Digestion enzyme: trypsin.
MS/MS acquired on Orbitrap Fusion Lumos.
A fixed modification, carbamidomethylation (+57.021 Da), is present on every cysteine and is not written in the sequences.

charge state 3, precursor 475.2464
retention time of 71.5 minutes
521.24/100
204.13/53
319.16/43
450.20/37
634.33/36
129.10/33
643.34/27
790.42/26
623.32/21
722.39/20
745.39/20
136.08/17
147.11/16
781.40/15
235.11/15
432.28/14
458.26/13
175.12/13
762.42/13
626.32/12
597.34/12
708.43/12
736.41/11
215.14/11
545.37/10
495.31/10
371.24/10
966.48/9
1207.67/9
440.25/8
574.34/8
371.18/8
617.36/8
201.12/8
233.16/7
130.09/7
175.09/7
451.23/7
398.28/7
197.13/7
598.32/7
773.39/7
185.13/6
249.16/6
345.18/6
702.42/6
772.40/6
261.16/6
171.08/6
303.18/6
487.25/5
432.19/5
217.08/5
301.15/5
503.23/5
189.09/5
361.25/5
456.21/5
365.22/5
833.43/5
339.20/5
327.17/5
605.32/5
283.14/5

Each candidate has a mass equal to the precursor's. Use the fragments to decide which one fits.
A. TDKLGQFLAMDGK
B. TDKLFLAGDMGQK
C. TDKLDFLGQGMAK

Answer A: TDKLGQFLAMDGK. Ion matches (b and y): 14 for A, 7 for B and 7 for C.

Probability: 99%
Ion assignments:
y1-H2O 129.10
y1-NH3 130.09
y1 147.11
int(LA) 185.13
a2 189.09
y2 204.13
b2 217.08
int(FL-CO) 233.16
int(FL) 261.16
y3-H2O 301.15
y3 319.16
b3-H2O 327.17
b3 345.18
y4-H2O 432.19
b4-H2O 440.25
y4 450.20
b4 458.26
y5-H2O 503.23
y5 521.24
b6-NH3 626.32
y6 634.33
b6 643.34
a7 762.42
b7-H2O 772.40
b7-NH3 773.39
y7 781.40
b7 790.42
y9 966.48
y11 1207.67